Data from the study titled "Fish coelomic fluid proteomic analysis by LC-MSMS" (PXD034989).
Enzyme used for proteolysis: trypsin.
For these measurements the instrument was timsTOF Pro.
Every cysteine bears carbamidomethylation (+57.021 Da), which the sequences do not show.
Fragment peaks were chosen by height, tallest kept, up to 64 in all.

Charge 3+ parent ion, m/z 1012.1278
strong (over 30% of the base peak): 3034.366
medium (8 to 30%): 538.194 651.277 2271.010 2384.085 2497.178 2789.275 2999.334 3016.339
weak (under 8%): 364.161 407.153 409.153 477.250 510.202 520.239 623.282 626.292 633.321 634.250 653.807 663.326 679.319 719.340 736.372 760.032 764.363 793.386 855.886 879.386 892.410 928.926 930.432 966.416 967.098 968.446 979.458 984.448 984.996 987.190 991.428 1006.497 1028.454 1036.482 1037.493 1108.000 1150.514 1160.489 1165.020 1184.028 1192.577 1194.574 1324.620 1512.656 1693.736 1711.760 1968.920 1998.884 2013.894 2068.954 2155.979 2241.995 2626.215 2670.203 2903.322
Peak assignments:
y3 364.161
y4 477.250
y7 793.386
y8 979.458
y9 1036.482
y10 1150.514
y11++ 626.292
y13 1512.656
y15++ 855.886
y17++ 984.448
y18 2068.954
y19 2155.979
y20 2271.010
y21 2384.085
y22 2497.178
y23 2626.215
y24 2789.275
y24+++ 930.432
y25 2903.322
y25+++ 968.446
b3 409.153
b4 538.194
b5 651.277
b6 764.363
b7 879.386
b8 966.416
b11 1324.620
b15++ 892.410
b17 1998.884
b18++ 1028.454
b19 2241.995
b20++ 1165.020
y15-NH3 1693.736
y21-NH3++ 1184.028
b5-NH3 634.250
b11-H2O++ 653.807
b17-NH3++ 991.428
a4 510.202
a5 623.282
a6 736.372
prec 3034.366
internal NYE 407.153
internal NYEL 520.239
y9 M+1 1037.493
Sequence: MNYELLDSTTRPTCTTNGWSQTLGCK
Reliability: secure, 99%
Modified residues: only the fixed ones
Molecular formula: C126H200N36O45S3
Theoretical neutral mass: 3033.3630 Da
Mass error: -0.5 ppm
Matched intensity: 81%
Cleavages seen: 19 of 25
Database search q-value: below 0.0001
From protein: Complement factor H like 1 (LOC115158772, A0A674A4Z6)
Residues: 425-450
Order taken from the database: T10-R11, P12-T13, C14-T15, Q21-T22, G24-K26